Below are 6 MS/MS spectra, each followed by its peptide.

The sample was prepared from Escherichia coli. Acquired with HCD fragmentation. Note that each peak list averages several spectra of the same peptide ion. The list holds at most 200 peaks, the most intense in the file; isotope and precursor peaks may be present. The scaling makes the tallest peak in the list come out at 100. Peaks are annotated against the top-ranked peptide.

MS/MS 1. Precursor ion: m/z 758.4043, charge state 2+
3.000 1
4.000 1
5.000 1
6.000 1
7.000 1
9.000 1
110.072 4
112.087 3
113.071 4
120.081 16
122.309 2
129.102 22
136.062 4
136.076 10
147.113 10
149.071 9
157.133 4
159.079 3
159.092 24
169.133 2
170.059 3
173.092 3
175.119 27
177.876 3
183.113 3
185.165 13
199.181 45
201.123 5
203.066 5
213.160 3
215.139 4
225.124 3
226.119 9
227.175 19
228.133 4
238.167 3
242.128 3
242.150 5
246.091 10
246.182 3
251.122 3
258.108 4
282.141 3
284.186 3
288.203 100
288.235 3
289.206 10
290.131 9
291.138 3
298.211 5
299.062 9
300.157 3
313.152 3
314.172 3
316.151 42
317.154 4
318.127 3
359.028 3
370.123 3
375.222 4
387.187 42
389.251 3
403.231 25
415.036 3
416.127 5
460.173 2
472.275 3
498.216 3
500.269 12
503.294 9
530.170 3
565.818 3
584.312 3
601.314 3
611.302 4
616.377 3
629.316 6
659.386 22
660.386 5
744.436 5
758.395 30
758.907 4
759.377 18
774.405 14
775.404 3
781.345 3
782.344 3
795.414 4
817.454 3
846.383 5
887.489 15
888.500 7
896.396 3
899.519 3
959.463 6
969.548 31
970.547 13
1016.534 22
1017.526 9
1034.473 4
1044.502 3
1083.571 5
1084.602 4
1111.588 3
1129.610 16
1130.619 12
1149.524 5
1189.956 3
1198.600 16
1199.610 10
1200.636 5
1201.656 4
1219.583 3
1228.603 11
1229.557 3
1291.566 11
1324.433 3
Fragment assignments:
175.119 → y1
288.203 → y2
403.231 → y3
659.386 → y6
774.405 → y7
887.489 → y8
1016.534 → y9
1129.610 → y10
1200.636 → y11
203.066 → b2
316.151 → b3
387.187 → b4
500.269 → b5
629.316 → b6
1228.603 → b12
611.302 → b6-H2O
472.275 → a5
601.314 → a6
758.395 → precursor(2+)
298.211 → internal-LAL
300.157 → internal-DLA
314.172 → internal-ALE
112.087 → Imm-R-NH3
289.206 → y2+i
317.154 → b3+i
660.386 → y6+i
758.907 → precursor(2+)+i
775.404 → y7+i
888.500 → y8+i
1017.526 → y9+i
1130.619 → y10+i
1201.656 → y11+i
Leading candidate: SDLALELDGAKN(deam)LR, near certain
Bond coverage: 10 of 13

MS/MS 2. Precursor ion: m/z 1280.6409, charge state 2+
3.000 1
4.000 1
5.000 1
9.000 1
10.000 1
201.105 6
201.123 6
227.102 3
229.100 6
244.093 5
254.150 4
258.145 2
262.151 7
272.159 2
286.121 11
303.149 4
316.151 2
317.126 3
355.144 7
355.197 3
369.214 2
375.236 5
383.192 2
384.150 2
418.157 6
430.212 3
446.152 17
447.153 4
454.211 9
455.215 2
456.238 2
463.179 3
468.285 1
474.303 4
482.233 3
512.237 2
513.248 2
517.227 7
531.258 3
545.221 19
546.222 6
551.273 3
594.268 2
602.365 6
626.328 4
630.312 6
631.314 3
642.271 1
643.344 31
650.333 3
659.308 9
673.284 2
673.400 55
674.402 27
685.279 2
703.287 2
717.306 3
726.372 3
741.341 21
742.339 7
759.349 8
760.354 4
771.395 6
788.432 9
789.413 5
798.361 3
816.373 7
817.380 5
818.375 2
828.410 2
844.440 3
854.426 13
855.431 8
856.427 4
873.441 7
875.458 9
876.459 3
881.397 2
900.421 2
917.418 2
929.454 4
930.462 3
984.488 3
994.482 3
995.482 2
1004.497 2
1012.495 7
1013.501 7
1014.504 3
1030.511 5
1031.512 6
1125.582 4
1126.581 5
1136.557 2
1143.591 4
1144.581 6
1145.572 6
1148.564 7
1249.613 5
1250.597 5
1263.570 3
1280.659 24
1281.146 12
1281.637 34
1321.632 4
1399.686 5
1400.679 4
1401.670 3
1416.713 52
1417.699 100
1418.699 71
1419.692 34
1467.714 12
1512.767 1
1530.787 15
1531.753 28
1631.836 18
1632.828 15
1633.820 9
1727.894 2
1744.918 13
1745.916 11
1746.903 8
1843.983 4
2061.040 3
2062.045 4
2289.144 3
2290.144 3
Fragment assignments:
262.151 → y2
375.236 → y3
474.303 → y4
602.365 → y6
673.400 → y7
788.432 → y8
875.458 → y9
1004.497 → y10
1148.564 → y12
1249.613 → y13
1417.699 → y15
1530.787 → y16
1631.836 → y17
1744.918 → y18
1843.983 → y19
2061.040 → y21
2289.144 → y23
272.159 → b3
369.214 → b4
717.306 → b7
816.373 → b8
929.454 → b9
1030.511 → b10
1143.591 → b11
771.395 → y8-NH3
1399.686 → y15-H2O
1512.767 → y16-H2O
1727.894 → y18-NH3
1136.557 → y23-NH3(2+)
254.150 → b3-H2O
798.361 → b8-H2O
1012.495 → b10-H2O
1125.582 → b11-H2O
1280.659 → precursor(2+)
201.105 → internal-PM-CO
201.123 → internal-IS
229.100 → internal-PM
244.093 → internal-N(deam)AG
286.121 → internal-PMG
317.126 → internal-GC(cam)V
430.212 → internal-GC(cam)VL
446.152 → internal-PMGC(cam)
545.221 → internal-PMGC(cam)V
447.153 → internal-PMGC(cam)+i
546.222 → internal-PMGC(cam)V+i
674.402 → y7+i
817.380 → b8+i
818.375 → b8+2i
876.459 → y9+i
930.462 → b9+i
1013.501 → b10-H2O+i
1014.504 → b10-H2O+2i
1031.512 → b10+i
1126.581 → b11-H2O+i
1250.597 → y13+i
1281.146 → precursor(2+)+i
1281.637 → precursor(2+)+2i
1400.679 → y15-H2O+i
1401.670 → y15-H2O+2i
1418.699 → y15+i
1419.692 → y15+2i
1632.828 → y17+i
1633.820 → y17+2i
1745.916 → y18+i
1746.903 → y18+2i
2062.045 → y21+i
2290.144 → y23+i
Leading candidate: SAIPMGC(cam)VLTLPATGSESN(deam)AGAVISR, near certain
Bond coverage: 18 of 25

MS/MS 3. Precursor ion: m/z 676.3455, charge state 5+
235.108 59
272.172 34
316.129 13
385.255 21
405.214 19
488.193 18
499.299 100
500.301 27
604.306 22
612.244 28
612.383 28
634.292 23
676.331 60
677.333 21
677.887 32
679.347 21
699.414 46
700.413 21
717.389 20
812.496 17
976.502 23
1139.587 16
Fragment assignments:
272.172 → y2
385.255 → y3
499.299 → y4
612.383 → y5
699.414 → y6
812.496 → y7
235.108 → b2
405.214 → b4
316.129 → internal-WE
500.301 → y4+i
700.413 → y6+i
Leading candidate: SFLGVWENENGEQIHDGRNNLGVISLNLPR, very likely
Bond coverage: 8 of 29

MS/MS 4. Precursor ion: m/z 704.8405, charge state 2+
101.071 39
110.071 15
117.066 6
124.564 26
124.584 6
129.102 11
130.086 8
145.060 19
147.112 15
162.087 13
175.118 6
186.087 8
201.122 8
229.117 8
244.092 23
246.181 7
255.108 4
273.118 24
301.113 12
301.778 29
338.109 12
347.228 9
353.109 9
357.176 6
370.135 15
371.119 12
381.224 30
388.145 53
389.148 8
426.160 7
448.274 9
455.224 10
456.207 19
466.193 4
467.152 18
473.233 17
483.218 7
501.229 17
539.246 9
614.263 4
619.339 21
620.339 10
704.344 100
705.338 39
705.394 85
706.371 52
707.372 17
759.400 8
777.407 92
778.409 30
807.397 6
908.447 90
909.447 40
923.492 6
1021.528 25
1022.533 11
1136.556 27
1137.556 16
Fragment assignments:
147.112 → y1
246.181 → y2
347.228 → y3
448.274 → y4
619.339 → y6
777.407 → y8
908.447 → y9
1021.528 → y10
1136.556 → y11
145.060 → b2
273.118 → b3
388.145 → b4
501.229 → b5
129.102 → y1-H2O
130.086 → y1-NH3
759.400 → y8-H2O
255.108 → b3-H2O
370.135 → b4-H2O
371.119 → b4-NH3
483.218 → b5-H2O
614.263 → b6-H2O
117.066 → a2
473.233 → a5
186.087 → internal-GQ
201.122 → internal-TV
229.117 → internal-DL
244.092 → internal-QD
301.113 → internal-GQD
357.176 → internal-QDL
101.071 → Imm-Q
389.148 → b4+i
620.339 → y6+i
778.409 → y8+i
909.447 → y9+i
1022.533 → y10+i
1137.556 → y11+i
Leading candidate: SGQDLMASGNTTVK, near certain
Bond coverage: 10 of 13

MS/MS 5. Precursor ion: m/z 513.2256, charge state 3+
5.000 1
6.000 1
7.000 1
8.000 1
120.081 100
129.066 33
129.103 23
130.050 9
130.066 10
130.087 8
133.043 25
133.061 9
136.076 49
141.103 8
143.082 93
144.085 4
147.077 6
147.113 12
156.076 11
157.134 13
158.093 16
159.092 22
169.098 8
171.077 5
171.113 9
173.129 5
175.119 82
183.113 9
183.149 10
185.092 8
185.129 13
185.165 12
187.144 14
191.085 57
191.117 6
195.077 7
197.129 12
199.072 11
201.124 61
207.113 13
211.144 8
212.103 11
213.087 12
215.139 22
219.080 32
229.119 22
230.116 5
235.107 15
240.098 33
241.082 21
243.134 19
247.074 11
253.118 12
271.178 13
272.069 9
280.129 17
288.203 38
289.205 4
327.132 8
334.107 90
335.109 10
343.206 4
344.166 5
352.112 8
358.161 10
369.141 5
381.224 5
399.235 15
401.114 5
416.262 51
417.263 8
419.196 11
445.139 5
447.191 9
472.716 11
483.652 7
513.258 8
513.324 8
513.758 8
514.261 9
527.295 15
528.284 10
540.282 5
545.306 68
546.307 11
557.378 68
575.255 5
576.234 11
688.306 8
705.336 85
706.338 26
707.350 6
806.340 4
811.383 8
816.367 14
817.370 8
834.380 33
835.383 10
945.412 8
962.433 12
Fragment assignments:
175.119 → y1
288.203 → y2
416.262 → y3
545.306 → y4
705.336 → y5
834.380 → y6
962.433 → y7
219.080 → b2
334.107 → b3
447.191 → b4
576.234 → b5
158.093 → y1-NH3
271.178 → y2-NH3
399.235 → y3-NH3
527.295 → y4-H2O
528.284 → y4-NH3
688.306 → y5-NH3
344.166 → y5-H2O(2+)
816.367 → y6-H2O
945.412 → y7-NH3
472.716 → y7-H2O(2+)
191.085 → a2
419.196 → a4
201.124 → internal-DL-CO
215.139 → internal-LE-CO
229.119 → internal-DL
243.134 → internal-LE
247.074 → internal-MD
358.161 → internal-DLE
133.043 → Imm-C(cam)
289.205 → y2+i
335.109 → b3+i
417.263 → y3+i
546.307 → y4+i
706.338 → y5+i
707.350 → y5+2i
817.370 → y6-H2O+i
835.383 → y6+i
Leading candidate: SMDLEQEC(cam)EQLR, near certain
Bond coverage: 10 of 11

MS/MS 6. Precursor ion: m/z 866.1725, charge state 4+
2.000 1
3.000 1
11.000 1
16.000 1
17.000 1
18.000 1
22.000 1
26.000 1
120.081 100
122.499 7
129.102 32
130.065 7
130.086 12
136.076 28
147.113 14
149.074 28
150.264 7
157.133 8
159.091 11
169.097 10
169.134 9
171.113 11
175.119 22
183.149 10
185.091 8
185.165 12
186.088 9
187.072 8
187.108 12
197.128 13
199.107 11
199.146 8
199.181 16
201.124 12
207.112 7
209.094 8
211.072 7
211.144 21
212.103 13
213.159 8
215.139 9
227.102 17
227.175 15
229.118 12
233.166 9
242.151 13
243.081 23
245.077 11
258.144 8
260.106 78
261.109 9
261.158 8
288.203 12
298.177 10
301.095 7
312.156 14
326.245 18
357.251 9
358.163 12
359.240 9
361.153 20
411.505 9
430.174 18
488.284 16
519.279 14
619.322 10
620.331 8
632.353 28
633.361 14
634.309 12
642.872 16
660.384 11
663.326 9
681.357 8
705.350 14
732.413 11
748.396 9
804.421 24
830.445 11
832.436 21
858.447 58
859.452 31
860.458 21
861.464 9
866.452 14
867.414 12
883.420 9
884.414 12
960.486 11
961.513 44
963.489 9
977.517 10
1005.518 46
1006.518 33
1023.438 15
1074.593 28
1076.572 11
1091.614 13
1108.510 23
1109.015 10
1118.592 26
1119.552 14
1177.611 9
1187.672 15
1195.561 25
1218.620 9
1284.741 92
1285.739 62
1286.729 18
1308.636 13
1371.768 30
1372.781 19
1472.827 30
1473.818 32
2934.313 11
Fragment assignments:
147.113 → y1
519.279 → y4
634.309 → y5
212.103 → y5(3+)
705.350 → y6
1195.561 → y10
1308.636 → y11
1108.510 → y19(2+)
632.353 → b5
858.447 → b7
1005.518 → b8
1118.592 → b9
129.102 → y1-H2O
130.086 → y1-NH3
258.144 → y2-H2O
130.065 → y2-NH3(2+)
830.445 → a7
977.517 → a8
358.163 → internal-DEL
120.081 → Imm-F
136.076 → Imm-Y
633.361 → b5+i
859.452 → b7+i
860.458 → b7+2i
861.464 → b7+3i
1006.518 → b8+i
1109.015 → y19(2+)+i
Leading candidate: RQVFTPEFLQGYADELQMLAQQYADDKEK, very likely
Bond coverage: 11 of 28